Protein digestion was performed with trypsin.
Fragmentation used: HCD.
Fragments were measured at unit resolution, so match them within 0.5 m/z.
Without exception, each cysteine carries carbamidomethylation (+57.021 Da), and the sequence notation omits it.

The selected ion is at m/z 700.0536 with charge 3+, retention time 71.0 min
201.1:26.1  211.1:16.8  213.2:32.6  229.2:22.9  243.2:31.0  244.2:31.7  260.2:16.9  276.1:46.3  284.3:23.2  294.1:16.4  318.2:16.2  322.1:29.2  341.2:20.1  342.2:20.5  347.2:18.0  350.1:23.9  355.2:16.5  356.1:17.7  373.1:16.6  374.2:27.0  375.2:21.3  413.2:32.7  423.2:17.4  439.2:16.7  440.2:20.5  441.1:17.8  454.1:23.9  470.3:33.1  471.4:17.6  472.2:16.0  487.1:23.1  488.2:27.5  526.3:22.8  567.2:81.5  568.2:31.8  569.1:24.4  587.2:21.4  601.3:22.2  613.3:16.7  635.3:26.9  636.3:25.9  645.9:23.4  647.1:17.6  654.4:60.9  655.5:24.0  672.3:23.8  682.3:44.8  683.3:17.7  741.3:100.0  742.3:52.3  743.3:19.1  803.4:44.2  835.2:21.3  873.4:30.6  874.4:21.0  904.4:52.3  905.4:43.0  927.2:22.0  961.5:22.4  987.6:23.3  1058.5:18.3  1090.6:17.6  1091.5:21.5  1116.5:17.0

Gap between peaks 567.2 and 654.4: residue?
The spacing comes out at 87.2. That corresponds to serine (S), residue mass 87.0.

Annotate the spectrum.
260.2 y2 +LK; 373.1 y3 +L; 470.3 y4 +P; 567.2 y5 +P; 284.3 y5^2+; 654.4 y6 +S; 741.3 y7 +S; 904.4 y8 +Y; 1090.6 y9 +W; 213.2 b2 +IV; 488.2 b4 +FQ; 635.3 b5 +F; 355.2 y3-H2O; 356.1 y3-NH3; 342.2 b3-H2O; 568.2 y5 isotope; 655.5 y6 isotope; 742.3 y7 isotope

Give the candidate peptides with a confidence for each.
IVFQFPLYWYSSPPLLK
Probability: 99%

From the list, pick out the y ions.
y2, y3, y4, y5, y6, y7, y8 and y9.